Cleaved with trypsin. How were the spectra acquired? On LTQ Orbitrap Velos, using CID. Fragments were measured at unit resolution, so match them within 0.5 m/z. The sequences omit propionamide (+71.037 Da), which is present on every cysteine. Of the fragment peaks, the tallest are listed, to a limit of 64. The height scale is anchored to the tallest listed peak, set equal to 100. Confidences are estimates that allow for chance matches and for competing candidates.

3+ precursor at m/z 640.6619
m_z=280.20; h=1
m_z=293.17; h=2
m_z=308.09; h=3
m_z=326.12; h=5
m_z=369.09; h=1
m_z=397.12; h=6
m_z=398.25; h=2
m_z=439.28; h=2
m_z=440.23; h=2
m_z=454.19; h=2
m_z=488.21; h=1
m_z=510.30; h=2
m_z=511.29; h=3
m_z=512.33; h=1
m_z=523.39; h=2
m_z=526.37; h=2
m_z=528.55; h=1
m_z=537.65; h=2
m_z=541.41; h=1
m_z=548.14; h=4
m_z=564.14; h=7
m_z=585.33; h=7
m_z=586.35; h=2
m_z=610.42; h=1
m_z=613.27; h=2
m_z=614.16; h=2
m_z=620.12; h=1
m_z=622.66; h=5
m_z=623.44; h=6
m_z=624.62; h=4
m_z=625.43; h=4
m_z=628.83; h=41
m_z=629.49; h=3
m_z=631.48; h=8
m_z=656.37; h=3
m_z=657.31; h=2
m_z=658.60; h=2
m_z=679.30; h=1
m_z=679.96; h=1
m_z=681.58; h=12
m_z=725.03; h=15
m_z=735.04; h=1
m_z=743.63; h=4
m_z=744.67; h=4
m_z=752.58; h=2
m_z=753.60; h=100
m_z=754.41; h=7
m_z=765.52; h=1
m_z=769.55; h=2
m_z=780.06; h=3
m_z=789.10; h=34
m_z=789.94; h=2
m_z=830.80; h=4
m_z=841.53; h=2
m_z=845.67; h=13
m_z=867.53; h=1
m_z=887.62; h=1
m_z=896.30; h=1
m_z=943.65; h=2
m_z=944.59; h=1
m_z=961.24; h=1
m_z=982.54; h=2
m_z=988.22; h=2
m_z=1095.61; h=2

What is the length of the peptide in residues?
17 amino acid residues.

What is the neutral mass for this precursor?
1918.964 Da, found by subtracting 1.00728 from the m/z and multiplying the difference by 3.

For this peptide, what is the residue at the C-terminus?
Arginine (R)

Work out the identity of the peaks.
511.29 → y8(2+)
681.58 → y11(2+)
725.03 → y12(2+)
753.60 → y13(2+)
789.10 → y14(2+)
845.67 → y15(2+)
564.14 → y15(3+)
656.37 → y5-H2O
326.12 → b3-H2O
397.12 → b4-H2O
398.25 → b4-H2O+i
657.31 → y5-H2O+i

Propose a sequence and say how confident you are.
1. ETLAGSLNISMEELEKR (almost certain)

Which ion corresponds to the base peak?
The ion y13(2+) gives the peak at m/z 753.60; it corresponds to the last 13 residues (GSLNISMEELEKR), charge 2+.

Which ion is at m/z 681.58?
Identity of m/z 681.58: y11(2+) - the last 11 residues (LNISMEELEKR), charge 2+.